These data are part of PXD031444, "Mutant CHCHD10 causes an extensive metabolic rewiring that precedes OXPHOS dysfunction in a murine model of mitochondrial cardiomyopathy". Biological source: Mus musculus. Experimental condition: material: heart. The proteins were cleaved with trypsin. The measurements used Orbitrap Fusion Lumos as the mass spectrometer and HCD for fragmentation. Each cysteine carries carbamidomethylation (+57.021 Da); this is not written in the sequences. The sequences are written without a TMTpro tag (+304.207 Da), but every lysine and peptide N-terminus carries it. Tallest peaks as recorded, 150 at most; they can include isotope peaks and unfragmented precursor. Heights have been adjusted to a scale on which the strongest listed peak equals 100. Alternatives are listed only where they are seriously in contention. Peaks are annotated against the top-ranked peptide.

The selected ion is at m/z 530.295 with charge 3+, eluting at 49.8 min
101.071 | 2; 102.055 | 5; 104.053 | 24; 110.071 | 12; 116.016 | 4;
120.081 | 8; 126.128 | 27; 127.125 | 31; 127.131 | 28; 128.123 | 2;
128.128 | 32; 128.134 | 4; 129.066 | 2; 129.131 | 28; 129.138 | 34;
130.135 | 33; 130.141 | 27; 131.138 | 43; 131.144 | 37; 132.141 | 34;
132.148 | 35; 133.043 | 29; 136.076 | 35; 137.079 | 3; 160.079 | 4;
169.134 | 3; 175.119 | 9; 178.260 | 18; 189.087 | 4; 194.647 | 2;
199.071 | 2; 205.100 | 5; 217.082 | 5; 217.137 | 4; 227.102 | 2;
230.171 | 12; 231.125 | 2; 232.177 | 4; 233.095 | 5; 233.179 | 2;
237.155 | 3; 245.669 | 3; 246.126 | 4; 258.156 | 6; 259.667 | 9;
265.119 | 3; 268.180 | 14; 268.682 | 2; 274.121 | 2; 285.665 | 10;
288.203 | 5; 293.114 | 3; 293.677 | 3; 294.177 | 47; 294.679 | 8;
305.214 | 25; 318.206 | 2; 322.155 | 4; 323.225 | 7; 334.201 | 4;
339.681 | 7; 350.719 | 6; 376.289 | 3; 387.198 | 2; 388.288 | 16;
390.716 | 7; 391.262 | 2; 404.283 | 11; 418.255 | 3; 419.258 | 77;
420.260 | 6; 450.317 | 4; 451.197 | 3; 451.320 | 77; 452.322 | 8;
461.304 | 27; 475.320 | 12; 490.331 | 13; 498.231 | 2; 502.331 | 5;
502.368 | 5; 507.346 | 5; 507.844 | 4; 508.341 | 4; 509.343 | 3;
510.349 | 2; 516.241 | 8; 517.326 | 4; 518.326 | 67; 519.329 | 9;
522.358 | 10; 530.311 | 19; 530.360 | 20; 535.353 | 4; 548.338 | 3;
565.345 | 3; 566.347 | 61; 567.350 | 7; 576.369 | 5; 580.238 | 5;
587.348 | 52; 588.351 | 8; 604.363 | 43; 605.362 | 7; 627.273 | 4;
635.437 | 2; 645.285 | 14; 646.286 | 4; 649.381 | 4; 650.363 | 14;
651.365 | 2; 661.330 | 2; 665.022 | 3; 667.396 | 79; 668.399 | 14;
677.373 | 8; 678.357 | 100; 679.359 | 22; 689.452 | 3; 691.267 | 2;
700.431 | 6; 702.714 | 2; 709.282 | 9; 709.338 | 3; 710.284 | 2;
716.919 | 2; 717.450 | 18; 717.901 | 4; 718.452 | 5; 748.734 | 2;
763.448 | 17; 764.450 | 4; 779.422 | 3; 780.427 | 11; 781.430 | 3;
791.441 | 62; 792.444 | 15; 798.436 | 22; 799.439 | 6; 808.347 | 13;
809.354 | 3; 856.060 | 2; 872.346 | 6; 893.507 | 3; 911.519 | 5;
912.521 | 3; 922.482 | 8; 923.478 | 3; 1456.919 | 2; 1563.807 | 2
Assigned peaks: 678.357 [b3]; 667.396 [y3]; 451.320 [y1]; 419.258 [b1]; 518.326 [b2]; 791.441 [b4]; 566.347 [y2]; 131.138 [tag reporter]; 131.144 [tag reporter]; 132.148 [tag reporter]; 129.138 [tag reporter]; 132.141 [tag reporter]; 130.135 [tag reporter]; 128.128 [tag reporter]; 127.125 [tag reporter]; 133.043 [C(cam) immonium]; 129.131 [tag reporter]; 127.131 [tag reporter]; 130.141 [tag reporter]; 126.128 [tag reporter]; 305.214 [cleaved tag]; 104.053 [M immonium]; 679.359 [b3 M+1]; 798.436 [y4]; 763.448 [a4]; 792.444 [b4 M+1]; 650.363 [a3]; 668.399 [y3 M+1]; 490.331 [a2]; 780.427 [y4-H2O]; 519.329 [b2 M+1]; 452.322 [y1 M+1]; 922.482 [b5]; 567.350 [y2 M+1]; 390.716 [y4-H2O++]; 799.439 [y4 M+1]; 420.260 [b1 M+1]; 217.082 [internal-TD]; 205.100 [internal-MT-CO]; 233.095 [internal-MT]; 911.519 [y5]; 649.381 [y3-H2O]; 189.087 [internal-TD-CO]; 128.134 [tag reporter]; 246.126 [internal-CL-CO]; 334.201 [y3++]; 764.450 [a4 M+1]; 893.507 [y5-H2O]; 781.430 [y4-H2O M+1]; 548.338 [y2-H2O]; 912.521 [y5 M+1]; 923.478 [b5 M+1]; 391.262 [a1]; 199.071 [internal-TD-H2O]; 651.365 [a3 M+1]; 274.121 [internal-CL]; 661.330 [b3-NH3]; 128.123 [tag reporter]
ID: NVCLMTDK (confidence 0.99)
PTMs: only the fixed ones
Monoisotopic mass: 1587.8610 Da
Backbone bonds with an ion: 7 of 7
Precursor neutral mass: 1587.863 Da